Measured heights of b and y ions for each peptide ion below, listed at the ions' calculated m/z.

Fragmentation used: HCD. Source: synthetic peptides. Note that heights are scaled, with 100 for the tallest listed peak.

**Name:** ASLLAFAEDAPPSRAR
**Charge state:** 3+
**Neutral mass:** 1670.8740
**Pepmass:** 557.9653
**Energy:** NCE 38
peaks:
159.076 = 6 = b2
175.119 = 11 = y1
246.156 = 3 = y2
272.160 = 8 = b3
293.675 = 3 = y5(2+)
342.201 = 27 = y6(2+)
377.720 = 100 = y7(2+)
385.245 = 4 = b4
402.257 = 1 = y3
435.233 = 10 = y8(2+)
456.282 = 1 = b5
489.289 = 1 = y4
499.754 = 8 = y9(2+)
535.273 = 20 = y10(2+)
586.342 = 10 = y5
608.807 = 38 = y11(2+)
644.326 = 64 = y12(2+)
683.395 = 16 = y6
700.868 = 31 = y13(2+)
754.432 = 10 = y7
757.410 = 6 = y14(2+)
800.926 = 3 = y15(2+)
869.459 = 3 = y8
998.501 = 3 = y9
1069.538 = 2 = y10
1086.547 = 1 = b11
1216.607 = 1 = y11
1270.631 = 1 = b13

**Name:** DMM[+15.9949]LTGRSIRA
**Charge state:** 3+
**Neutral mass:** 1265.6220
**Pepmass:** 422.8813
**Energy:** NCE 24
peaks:
247.075 = 7 = b2
330.201 = 6 = y6(2+)
380.725 = 16 = y7(2+)
394.110 = 6 = b3
437.267 = 49 = y8(2+)
510.785 = 100 = y9(2+)
576.305 = 5 = y10(2+)

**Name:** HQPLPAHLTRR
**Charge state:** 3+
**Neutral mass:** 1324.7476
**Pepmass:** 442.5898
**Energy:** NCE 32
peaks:
166.114 = 2 = y2(2+)
175.119 = 28 = y1
266.125 = 26 = b2
341.709 = 3 = y5(2+)
425.754 = 42 = y7(2+)
432.268 = 14 = y3
476.262 = 4 = b4
482.296 = 8 = y8(2+)
530.822 = 100 = y9(2+)
545.352 = 3 = y4
594.852 = 10 = y10(2+)
644.352 = 2 = b6
850.501 = 6 = y7

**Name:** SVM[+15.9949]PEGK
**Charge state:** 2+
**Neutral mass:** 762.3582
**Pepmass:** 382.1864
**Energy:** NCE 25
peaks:
147.113 = 2 = y1
187.108 = 39 = b2
204.134 = 15 = y2
215.618 = 1 = y4(2+)
289.136 = 16 = y5(2+)
333.177 = 5 = y3
334.143 = 9 = b3
338.670 = 8 = y6(2+)
430.230 = 61 = y4
577.265 = 100 = y5
676.333 = 2 = y6

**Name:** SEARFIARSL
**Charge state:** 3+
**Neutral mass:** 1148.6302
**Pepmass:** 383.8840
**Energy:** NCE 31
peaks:
132.102 = 9 = y1
217.082 = 10 = b2
219.134 = 10 = y2
375.235 = 8 = y3
431.767 = 6 = y7(2+)
444.220 = 11 = b4
446.272 = 49 = y4
466.259 = 10 = b8(2+)
467.285 = 100 = y8(2+)
531.806 = 44 = y9(2+)
559.356 = 19 = y5
591.289 = 3 = b5
706.425 = 22 = y6

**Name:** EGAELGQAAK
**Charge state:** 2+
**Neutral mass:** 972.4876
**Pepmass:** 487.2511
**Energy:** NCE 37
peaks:
147.113 = 22 = y1
187.071 = 17 = b2
218.150 = 29 = y2
237.637 = 1 = y5(2+)
258.108 = 12 = b3
289.187 = 42 = y3
294.179 = 1 = y6(2+)
387.151 = 2 = b4
417.246 = 7 = y4
474.267 = 100 = y5
500.235 = 1 = b5
587.351 = 51 = y6
716.394 = 14 = y7
787.431 = 5 = y8
844.452 = 5 = y9

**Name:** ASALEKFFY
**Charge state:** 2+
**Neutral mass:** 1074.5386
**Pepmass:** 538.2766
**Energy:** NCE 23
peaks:
159.076 = 17 = b2
182.081 = 100 = y1
230.114 = 5 = b3
329.150 = 12 = y2
343.198 = 6 = b4
423.723 = 11 = y6(2+)
459.242 = 9 = y7(2+)
604.313 = 10 = y4
733.356 = 34 = y5
747.404 = 17 = b7
846.440 = 49 = y6
894.472 = 63 = b8
917.477 = 31 = y7

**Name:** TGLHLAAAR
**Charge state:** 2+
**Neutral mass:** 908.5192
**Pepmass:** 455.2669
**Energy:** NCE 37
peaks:
159.076 = 11 = b2
175.119 = 33 = y1
246.156 = 4 = y2
272.160 = 2 = b3
317.193 = 9 = y3
319.690 = 50 = y6(2+)
376.232 = 3 = y7(2+)
388.230 = 83 = y4
404.743 = 4 = y8(2+)
409.219 = 12 = b4
501.314 = 100 = y5
522.303 = 3 = b5
593.341 = 1 = b6
638.373 = 42 = y6
664.378 = 2 = b7
751.457 = 3 = y7
808.479 = 3 = y8